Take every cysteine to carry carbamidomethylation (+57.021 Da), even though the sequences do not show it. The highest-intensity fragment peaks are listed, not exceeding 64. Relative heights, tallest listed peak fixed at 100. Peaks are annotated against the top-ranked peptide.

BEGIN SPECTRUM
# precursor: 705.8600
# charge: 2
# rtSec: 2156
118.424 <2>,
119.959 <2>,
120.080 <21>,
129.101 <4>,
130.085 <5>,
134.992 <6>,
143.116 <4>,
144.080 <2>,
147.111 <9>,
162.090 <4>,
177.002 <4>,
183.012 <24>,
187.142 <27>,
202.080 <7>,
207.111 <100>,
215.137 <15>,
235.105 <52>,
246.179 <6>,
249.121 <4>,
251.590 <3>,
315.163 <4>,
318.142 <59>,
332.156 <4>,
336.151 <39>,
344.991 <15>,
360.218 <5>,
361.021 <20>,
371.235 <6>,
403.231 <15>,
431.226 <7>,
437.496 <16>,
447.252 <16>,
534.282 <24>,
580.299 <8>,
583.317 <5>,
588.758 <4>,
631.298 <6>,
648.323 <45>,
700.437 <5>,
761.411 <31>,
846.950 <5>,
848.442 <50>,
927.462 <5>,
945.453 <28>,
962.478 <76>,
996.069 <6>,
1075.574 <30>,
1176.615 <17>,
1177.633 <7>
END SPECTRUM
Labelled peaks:
147.111  y1
246.179  y2
360.218  y3
447.252  y4
534.282  y5
648.323  y6
761.411  y7
848.442  y8
962.478  y9
1075.574  y10
1176.615  y11
235.105  b2
336.151  b3
129.101  y1-H2O
130.085  y1-NH3
631.298  y6-NH3
945.453  y9-NH3
580.299  y11-NH3++
318.142  b3-H2O
431.226  b4-H2O
207.111  a2
187.142  int(TL-CO)
202.080  int(NS)
215.137  int(TL)
249.121  int(FT)
315.163  int(LNS)
120.080  imm. F
Leading candidate: SFTLNSLNSSNVK (prob. 99%)
Modifications: none
Elemental formula: C60H99N17O22
Mass error: -6.8 ppm
Share of listed intensity explained: 81%
Measured neutral mass: 1409.705 Da
Order not fixed by the main ion series: S1-F2

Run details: organism=Homo sapiens. The fragments were produced by HCD.